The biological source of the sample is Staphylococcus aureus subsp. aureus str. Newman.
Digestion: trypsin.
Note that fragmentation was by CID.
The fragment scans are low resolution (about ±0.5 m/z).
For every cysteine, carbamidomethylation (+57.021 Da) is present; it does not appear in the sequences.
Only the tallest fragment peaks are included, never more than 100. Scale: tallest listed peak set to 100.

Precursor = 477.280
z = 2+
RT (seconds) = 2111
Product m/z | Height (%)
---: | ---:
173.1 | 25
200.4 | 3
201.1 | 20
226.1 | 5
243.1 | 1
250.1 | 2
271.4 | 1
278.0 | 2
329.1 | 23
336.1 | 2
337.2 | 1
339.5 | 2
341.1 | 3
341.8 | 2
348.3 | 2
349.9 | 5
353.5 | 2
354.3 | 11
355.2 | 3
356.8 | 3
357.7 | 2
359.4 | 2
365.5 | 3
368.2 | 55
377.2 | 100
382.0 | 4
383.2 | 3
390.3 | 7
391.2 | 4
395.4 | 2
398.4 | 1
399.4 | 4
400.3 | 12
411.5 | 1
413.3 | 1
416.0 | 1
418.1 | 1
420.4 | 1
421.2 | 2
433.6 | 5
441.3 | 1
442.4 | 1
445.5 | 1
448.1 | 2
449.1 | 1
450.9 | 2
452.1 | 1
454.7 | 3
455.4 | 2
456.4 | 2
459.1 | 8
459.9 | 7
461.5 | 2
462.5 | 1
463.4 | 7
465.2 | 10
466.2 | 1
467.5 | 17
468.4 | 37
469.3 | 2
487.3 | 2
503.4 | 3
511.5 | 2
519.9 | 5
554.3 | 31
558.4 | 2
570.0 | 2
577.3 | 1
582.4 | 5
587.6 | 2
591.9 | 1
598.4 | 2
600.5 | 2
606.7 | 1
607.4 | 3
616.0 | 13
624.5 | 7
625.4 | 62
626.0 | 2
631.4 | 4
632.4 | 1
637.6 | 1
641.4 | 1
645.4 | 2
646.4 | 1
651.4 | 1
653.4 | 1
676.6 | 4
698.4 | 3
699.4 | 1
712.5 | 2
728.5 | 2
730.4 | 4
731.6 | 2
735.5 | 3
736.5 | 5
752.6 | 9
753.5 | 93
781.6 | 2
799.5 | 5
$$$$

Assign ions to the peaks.
226.1: y2
354.3: y3
467.5: y4
554.3: y5
625.4: y6
753.5: y7
377.2: y7^2+
201.1: b2
329.1: b3
400.3: b4
487.3: b5
600.5: b6
728.5: b7
799.5: b8
607.4: y6-18
735.5: y7-18
368.2: y7-18^2+
582.4: b6-18
781.6: b8-18
173.1: a2
468.4: p-18^2+
355.2: y3 isotope

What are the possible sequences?
SIQASIQAK[+8.0142]
Est. probability: 0.99

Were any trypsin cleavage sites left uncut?
No.

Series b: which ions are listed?
b2, b3, b4, b5, b6, b7 and b8.